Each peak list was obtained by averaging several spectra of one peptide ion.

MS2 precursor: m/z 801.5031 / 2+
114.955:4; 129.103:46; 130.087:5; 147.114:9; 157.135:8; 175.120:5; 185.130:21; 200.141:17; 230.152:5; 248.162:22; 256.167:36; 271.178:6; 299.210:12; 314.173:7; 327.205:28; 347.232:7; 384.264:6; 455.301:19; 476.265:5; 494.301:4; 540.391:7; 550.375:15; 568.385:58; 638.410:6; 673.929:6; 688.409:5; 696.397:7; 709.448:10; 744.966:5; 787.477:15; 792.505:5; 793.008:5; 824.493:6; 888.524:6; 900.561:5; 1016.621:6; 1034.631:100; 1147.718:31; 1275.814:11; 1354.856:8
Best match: LAAAKLPIKTTFVTK
Probability correct: 0.99
Theoretical neutral mass: 1600.9916 Da | Protein: Large ribosomal subunit protein uL16 (rplP, P0ADY7)
Ion assignments:
mz,ion
129.103,y1-H2O
130.087,y1-NH3
147.114,y1
157.135,a2
185.130,b2
200.141,int AK
230.152,y2-H2O
248.162,y2
256.167,b3
271.178,int AAK
299.210,a4
327.205,b4
347.232,y3
384.264,int AAKL
455.301,b5
494.301,y4
540.391,a6
550.375,b6-H2O
568.385,b6
638.410,y11++
673.929,y12++
688.409,int PIKTTF
696.397,y6
709.448,y13++
744.966,y14++
792.505,precursor-H2O++
793.008,precursor-H2O++ isotope
824.493,y7
1016.621,y9-H2O
1034.631,y9
1147.718,y10
1275.814,y11
1354.856,b13

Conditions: The origin of the sample is Escherichia coli. Fragmentation type: HCD.